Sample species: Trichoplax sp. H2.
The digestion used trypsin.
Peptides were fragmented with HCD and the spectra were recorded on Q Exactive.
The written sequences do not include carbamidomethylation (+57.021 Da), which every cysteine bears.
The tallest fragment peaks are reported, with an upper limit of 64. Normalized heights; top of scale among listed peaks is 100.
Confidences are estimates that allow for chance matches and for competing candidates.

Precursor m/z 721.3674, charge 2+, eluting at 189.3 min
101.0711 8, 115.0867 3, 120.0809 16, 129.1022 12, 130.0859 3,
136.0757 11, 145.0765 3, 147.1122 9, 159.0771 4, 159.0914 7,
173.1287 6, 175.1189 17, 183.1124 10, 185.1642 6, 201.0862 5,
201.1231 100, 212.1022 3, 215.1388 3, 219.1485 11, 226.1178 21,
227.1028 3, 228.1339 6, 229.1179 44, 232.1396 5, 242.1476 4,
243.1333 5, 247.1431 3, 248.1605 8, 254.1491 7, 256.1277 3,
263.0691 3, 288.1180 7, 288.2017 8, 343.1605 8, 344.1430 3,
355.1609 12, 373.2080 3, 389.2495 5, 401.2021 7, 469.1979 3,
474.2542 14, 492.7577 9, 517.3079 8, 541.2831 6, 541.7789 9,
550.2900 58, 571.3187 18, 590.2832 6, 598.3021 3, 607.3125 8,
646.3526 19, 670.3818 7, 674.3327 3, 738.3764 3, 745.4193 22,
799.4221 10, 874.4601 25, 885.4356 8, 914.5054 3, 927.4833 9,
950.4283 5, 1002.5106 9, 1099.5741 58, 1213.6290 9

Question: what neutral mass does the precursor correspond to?
(m/z − 1.00728) × 2 = 1440.720 Da.

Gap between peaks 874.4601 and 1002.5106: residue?
The peaks are 128.0505 apart, matching glutamine (Q) with residue mass 128.0586.

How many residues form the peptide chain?
A total of 12 residues.

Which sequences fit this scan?
- DINPQEVEQTIR (prob. 0.99)

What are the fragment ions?
a2+ 201.1231; y9++ 550.2900; y9+ 1099.5741; b2+ 229.1179; y7+ 874.4601; y6+ 745.4193; int PQ 226.1178; y5+ 646.3526; y1+ 175.1189; int PQE 355.1609; y8+ 1002.5106; y8-H2O++ 492.7577; y9-NH3++ 541.7789; y4+ 517.3079; y10++ 607.3125; b3+ 343.1605; immonium Q 101.0711; y2+ 288.2017; y9-H2O++ 541.2831; int IN 228.1339; y3+ 389.2495; int TI 215.1388; int NP 212.1022; y10-H2O++ 598.3021

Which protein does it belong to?
Uncharacterized protein (TRIADDRAFT_20628, B3RPX3, Trichoplax adhaerens), residues 84 to 95.

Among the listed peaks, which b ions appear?
b2 and b3.

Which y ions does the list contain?
y1, y2, y3, y4, y5, y6, y7, y8, y9 and y10.